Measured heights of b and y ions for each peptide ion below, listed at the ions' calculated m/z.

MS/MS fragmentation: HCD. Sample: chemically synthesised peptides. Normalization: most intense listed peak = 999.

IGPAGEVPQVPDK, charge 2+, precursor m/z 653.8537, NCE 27
[
147.113; 21 y1
171.113; 19 b2
262.140; 13 y2
268.166; 47 b3
339.203; 69 b4
342.190; 2 y6²⁺
359.193; 371 y3
396.224; 29 b5
456.245; 2 y8²⁺
458.261; 34 y4
520.275; 2 y10²⁺
525.267; 52 b6
568.801; 999 y11²⁺
586.320; 8 y5
597.312; 344 y12²⁺
624.335; 121 b7
683.372; 396 y6
721.388; 3 b8
782.441; 120 y7
849.446; 16 b9
911.483; 55 y8
948.515; 90 b10
968.505; 221 y9
1039.542; 67 y10
1045.568; 2 b11
1136.595; 18 y11
1160.595; 4 b12
1193.616; 28 y12
]

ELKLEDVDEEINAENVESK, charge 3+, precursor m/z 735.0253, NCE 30
[
147.113; 235 y1
234.145; 346 y2
243.134; 103 b2
363.187; 214 y3
462.256; 117 y4
576.299; 300 y5
705.341; 420 y6
728.383; 146 b6
776.378; 490 y7
827.451; 98 b7
890.421; 999 y8
942.478; 269 b8
1003.505; 268 y9
1071.520; 186 b9
1200.563; 339 b10
]

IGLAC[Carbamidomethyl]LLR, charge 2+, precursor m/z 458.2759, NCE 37
[
171.113; 174 b2
175.119; 199 y1
281.163; 15 y4²⁺
284.197; 45 b3
288.203; 57 y2
316.681; 5 y5²⁺
355.234; 10 b4
373.223; 2 y6²⁺
401.287; 90 y3
515.265; 30 b5
561.318; 307 y4
628.349; 11 b6
632.355; 606 y5
745.439; 202 y6
802.460; 999 y7
]

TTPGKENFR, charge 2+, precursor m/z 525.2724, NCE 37
[
203.103; 126 b2
322.187; 23 y2
347.188; 85 y5²⁺
375.698; 118 y6²⁺
424.225; 999 y7²⁺
436.230; 123 y3
474.749; 53 y8²⁺
565.273; 226 y4
693.368; 140 y5
750.389; 614 y6
847.442; 777 y7
]

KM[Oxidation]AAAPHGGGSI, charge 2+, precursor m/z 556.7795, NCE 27
[
132.102; 76 y1
219.134; 94 y2
276.138; 220 b2
362.184; 126 b7²⁺
390.198; 329 y5
390.695; 246 b8²⁺
418.212; 113 b4
419.205; 236 b9²⁺
447.716; 429 b10²⁺
489.249; 431 b5
491.232; 745 b11²⁺
492.732; 201 y11²⁺
527.257; 140 y6
624.310; 964 y7
695.347; 307 y8
723.361; 563 b7
766.384; 286 y9
837.421; 978 y10
894.425; 110 b10
984.457; 999 y11
]

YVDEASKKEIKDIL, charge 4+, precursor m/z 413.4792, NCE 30
[
132.102; 999 y1
245.186; 139 y2
263.139; 311 b2
378.166; 187 b3
382.236; 30 y10³⁺
429.768; 45 y7²⁺
463.593; 227 y12³⁺
469.577; 45 b12³⁺
488.308; 179 y4
493.816; 179 y8²⁺
496.615; 142 y13³⁺
507.209; 36 b4
537.332; 251 y9²⁺
572.850; 355 y10²⁺
601.392; 95 y5
637.372; 317 y11²⁺
646.348; 47 b11²⁺
694.885; 943 y12²⁺
703.862; 96 b12²⁺
730.435; 82 y6
858.529; 91 y7
]

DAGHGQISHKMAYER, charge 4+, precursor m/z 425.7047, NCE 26
[
175.119; 61 y1
187.071; 144 b2
304.162; 31 y2
341.168; 59 y8³⁺
378.862; 18 y9³⁺
399.202; 110 y6²⁺
440.556; 29 y11³⁺
467.225; 97 y3
467.732; 230 y7²⁺
486.242; 215 y12³⁺
505.249; 999 y13³⁺
511.248; 335 y8²⁺
528.928; 318 y14³⁺
538.262; 151 y4
566.232; 111 b6
567.790; 122 y9²⁺
660.330; 242 y11²⁺
669.302; 209 y5
679.316; 23 b7
797.397; 108 y6
]

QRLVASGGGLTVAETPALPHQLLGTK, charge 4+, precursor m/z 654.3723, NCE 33
[
147.113; 115 y1
248.160; 45 y2
249.163; 24 b4²⁺
285.167; 31 b2
305.182; 109 y3
356.709; 20 b7²⁺
385.219; 72 b8²⁺
398.251; 30 b3
398.737; 69 y7²⁺
413.730; 141 b9²⁺
418.266; 67 y4
447.264; 154 y8²⁺
470.272; 31 b10²⁺
497.319; 108 b4
503.806; 93 y9²⁺
520.796; 195 b11²⁺
531.350; 51 y5
539.324; 51 y10²⁺
568.357; 104 b5
587.851; 649 y11²⁺
638.375; 319 y12²⁺
655.389; 999 b6
659.409; 62 y6
702.896; 112 y13²⁺
712.410; 92 b7
720.894; 29 b15²⁺
738.414; 302 y14²⁺
769.420; 130 b16²⁺
769.432; 130 b8
796.468; 85 y7
826.453; 739 b9
838.473; 28 y16²⁺
893.520; 807 y8
939.537; 240 b10
1006.604; 74 y9
1040.585; 116 b11
1077.641; 58 y10
1174.694; 278 y11
]

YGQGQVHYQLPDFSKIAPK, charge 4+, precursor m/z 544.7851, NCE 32
[
147.113; 352 y1
221.092; 308 b2
244.166; 454 y2
315.203; 152 y3
349.151; 74 b3
395.745; 239 y7²⁺
428.287; 122 y4
501.785; 728 y9²⁺
515.280; 94 y13³⁺
558.327; 124 y10²⁺
587.786; 64 b10²⁺
609.997; 138 y16³⁺
643.414; 251 y6
671.690; 108 y18³⁺
703.888; 91 y12²⁺
770.358; 94 b7
772.417; 160 y13²⁺
790.482; 149 y7
905.509; 211 y8
914.491; 308 y16²⁺
1002.562; 999 y9
1620.744; 63 b14
]

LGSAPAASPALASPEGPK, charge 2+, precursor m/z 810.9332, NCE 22
[
171.113; 7 b2
244.166; 6 y2
258.145; 33 b3
301.187; 65 y3
329.182; 109 b4
426.235; 18 b5
497.272; 45 b6
527.282; 37 y5
568.309; 90 b7
614.314; 59 y6
646.846; 999 y14²⁺
655.341; 113 b8
682.364; 92 y15²⁺
685.352; 50 y7
725.880; 33 y16²⁺
754.391; 13 y17²⁺
798.436; 26 y8
823.431; 9 b10
869.473; 12 y9
936.515; 23 b11
966.525; 426 y10
1007.552; 18 b12
1053.557; 278 y11
1094.584; 20 b13
1124.595; 107 y12
1195.632; 42 y13
1292.684; 394 y14
1320.679; 7 b15
]

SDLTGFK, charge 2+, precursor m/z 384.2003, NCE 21
[
147.113; 80 y1
203.066; 600 b2
226.629; 2 y4²⁺
283.171; 69 y5²⁺
294.181; 44 y2
316.150; 92 b3
340.684; 7 y6²⁺
351.203; 291 y3
417.198; 44 b4
452.250; 625 y4
474.219; 5 b5
565.334; 999 y5
621.288; 4 b6
680.361; 214 y6
]

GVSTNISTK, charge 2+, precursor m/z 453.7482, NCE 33
[
147.113; 620 y1
157.097; 326 b2
244.129; 62 b3
248.160; 127 y2
335.193; 499 y3
448.277; 119 y4
562.320; 236 y5
663.367; 173 y6
750.399; 999 y7
]

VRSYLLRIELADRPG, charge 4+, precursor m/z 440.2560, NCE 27
[
173.092; 76 y2
253.640; 7 b4²⁺
256.177; 10 b2
258.132; 49 y5²⁺
296.852; 17 b7³⁺
310.182; 8 b5²⁺
314.674; 10 y6²⁺
329.193; 108 y3
343.209; 21 b3
377.561; 8 b9³⁺
444.220; 512 y4
444.774; 86 b7²⁺
501.316; 69 b8²⁺
506.272; 225 b4
513.788; 80 y9²⁺
515.257; 385 y5
529.311; 20 b13³⁺
553.649; 28 y14³⁺
565.838; 999 b9²⁺
570.330; 412 y10²⁺
619.356; 50 b5
622.380; 464 b10²⁺
626.872; 103 y11²⁺
628.341; 42 y6
657.898; 21 b11²⁺
757.384; 5 y7
]

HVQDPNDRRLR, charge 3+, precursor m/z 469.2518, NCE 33
[
175.119; 144 y1
237.135; 505 b2
300.706; 236 y4²⁺
365.193; 50 b3
444.304; 52 y3
463.768; 999 y7²⁺
480.220; 515 b4
585.310; 221 y9²⁺
634.845; 180 y10²⁺
]